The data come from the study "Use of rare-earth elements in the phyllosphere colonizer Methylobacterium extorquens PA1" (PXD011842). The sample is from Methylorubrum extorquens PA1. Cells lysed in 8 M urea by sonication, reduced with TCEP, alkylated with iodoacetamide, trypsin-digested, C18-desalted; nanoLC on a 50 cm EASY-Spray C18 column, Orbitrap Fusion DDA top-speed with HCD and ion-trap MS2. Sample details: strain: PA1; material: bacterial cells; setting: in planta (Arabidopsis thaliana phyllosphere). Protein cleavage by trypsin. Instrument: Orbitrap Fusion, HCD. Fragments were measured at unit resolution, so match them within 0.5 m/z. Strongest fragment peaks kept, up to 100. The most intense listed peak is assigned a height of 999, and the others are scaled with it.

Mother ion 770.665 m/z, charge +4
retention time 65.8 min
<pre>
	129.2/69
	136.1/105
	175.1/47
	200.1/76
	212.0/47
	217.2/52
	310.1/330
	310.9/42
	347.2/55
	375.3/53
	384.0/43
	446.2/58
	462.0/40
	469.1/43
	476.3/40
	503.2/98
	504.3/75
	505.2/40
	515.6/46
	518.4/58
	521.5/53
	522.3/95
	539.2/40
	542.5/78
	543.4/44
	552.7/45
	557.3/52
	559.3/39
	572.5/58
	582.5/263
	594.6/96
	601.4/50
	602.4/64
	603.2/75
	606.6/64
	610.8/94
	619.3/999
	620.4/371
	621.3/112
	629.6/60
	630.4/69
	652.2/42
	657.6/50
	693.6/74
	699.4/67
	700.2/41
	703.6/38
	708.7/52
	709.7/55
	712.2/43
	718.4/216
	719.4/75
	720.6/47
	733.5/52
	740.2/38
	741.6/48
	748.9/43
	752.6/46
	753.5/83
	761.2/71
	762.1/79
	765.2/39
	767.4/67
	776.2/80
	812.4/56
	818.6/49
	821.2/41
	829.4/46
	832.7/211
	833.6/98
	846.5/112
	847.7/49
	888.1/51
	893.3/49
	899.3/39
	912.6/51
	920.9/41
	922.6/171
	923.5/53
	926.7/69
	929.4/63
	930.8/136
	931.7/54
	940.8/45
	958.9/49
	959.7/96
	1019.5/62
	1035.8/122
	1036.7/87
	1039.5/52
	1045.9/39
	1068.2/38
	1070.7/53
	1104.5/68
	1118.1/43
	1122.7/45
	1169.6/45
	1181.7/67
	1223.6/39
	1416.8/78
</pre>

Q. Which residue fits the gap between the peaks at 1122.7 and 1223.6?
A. That is a gap of 100.9, so it matches threonine (T) (residue mass 101.0).

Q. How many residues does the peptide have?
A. 31 residues in total.

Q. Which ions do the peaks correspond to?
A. 619.3 y(5) | 310.1 y(5)++ | 582.5 y(10)++ | 718.4 y(6) | 832.7 b(18)++ | 922.6 b(11) | 930.8 b(20)++ | 846.5 y(7) | 136.1 immonium Y | 503.2 b(6)-H2O | 522.3 y(4) | 610.8 y(11)++ | 776.2 b(17)++ | 1416.8 y(13) | 200.1 b(3) | 719.4 y(6) isotope | 129.2 b(2) | 1181.7 b(25)++ | 923.5 b(11) isotope | 375.3 y(3) | 601.4 y(5)-H2O | 847.7 y(7) isotope | 1122.7 b(13) | 1223.6 b(14)

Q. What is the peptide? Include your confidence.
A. GAAAIHVSTGGLSTAQKIPVGPGYQVPFAER
P(correct): 99%

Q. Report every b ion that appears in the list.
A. b2, b3, b11, b13, b14, b17, b18, b20 and b25.